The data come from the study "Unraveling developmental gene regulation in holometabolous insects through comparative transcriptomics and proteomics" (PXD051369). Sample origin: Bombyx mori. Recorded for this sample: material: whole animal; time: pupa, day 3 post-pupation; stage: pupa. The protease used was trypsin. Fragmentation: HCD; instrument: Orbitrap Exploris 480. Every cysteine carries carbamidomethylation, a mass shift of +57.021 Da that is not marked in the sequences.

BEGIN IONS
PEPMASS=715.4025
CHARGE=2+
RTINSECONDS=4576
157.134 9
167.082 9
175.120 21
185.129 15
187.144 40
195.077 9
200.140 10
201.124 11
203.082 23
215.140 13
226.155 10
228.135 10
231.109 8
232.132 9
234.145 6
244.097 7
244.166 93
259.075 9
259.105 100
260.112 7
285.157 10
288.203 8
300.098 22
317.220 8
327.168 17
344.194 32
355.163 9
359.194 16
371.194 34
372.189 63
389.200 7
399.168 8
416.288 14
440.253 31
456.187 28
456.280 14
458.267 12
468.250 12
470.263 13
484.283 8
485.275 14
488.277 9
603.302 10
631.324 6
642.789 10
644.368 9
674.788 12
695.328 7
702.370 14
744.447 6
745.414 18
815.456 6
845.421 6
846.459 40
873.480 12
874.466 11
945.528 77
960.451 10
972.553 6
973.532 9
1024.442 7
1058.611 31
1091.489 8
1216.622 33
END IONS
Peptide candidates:
  SGNLIVTTSVVDPK, probability 99%
Mods: none; Error: +5.6 ppm; Share of listed intensity explained: 54%; Observed mass: 1428.790 Da
Interpreted peaks: y_2 244.166, y_3 359.194, y_4 458.267, y_6 644.368, y_7 745.414, y_8 846.459, y_9 945.528, y_10 1058.611, b_3 259.105, b_4 372.189, b_5 485.275, b_9 873.480, y_2-H2O 226.155, y_4-H2O 440.253, b_4-NH3 355.163, b_5-NH3 468.250, a_3 231.109, a_4 344.194, internal NL-CO 200.140, internal VT 201.124, internal NL 228.135, internal GNL 285.157